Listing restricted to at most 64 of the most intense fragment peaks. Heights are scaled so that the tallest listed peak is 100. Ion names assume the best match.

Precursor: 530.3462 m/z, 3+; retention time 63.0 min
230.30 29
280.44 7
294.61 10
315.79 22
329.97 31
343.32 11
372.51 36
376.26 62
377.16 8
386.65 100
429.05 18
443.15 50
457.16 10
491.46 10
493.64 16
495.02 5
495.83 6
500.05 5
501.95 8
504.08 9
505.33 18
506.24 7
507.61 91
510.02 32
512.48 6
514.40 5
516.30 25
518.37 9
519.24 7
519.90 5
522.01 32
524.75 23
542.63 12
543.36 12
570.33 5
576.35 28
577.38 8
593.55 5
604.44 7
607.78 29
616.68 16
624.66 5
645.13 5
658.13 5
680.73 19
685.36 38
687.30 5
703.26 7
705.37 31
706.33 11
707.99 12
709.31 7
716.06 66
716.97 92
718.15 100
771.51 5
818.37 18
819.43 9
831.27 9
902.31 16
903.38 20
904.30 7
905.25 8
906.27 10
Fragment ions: y1 at 376.26; y2 at 505.33; y3 at 576.35; y4 at 705.37; y5 at 818.37; y7^2 at 501.95; b2^2 at 329.97; b3 at 771.51; b4^2 at 443.15; b5^2 at 507.61; y1+i at 377.16; y2+i at 506.24; y3+i at 577.38; y4+i at 706.33; y5+i at 819.43
ID: [TMT6plex]-K[TMT6plex]ALIEAEK[TMT6plex], probability 99%
PTMs: a TMT 6/10/11-plex tag on the N-terminus, a TMT 6/10/11-plex tag on K1 and a TMT 6/10/11-plex tag on K8
Explained intensity: 29%
Bond coverage: 7 of 7
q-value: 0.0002
Neutral mass: 1588.017 Da
Stretches of unproven order: none

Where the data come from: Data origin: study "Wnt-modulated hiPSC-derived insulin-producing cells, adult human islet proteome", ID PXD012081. Sample species: Homo sapiens. Recorded for this sample: run type: fraction series; material: hiPSC-derived pancreatic endocrine cells and adult pancreatic islets (mixed in TMT pool); extract: basic pH reversed-phase peptide fraction. Cleavage enzyme: trypsin. Note that the data were acquired on Orbitrap Fusion with CID fragmentation. Fragment m/z values are accurate only to about 0.5.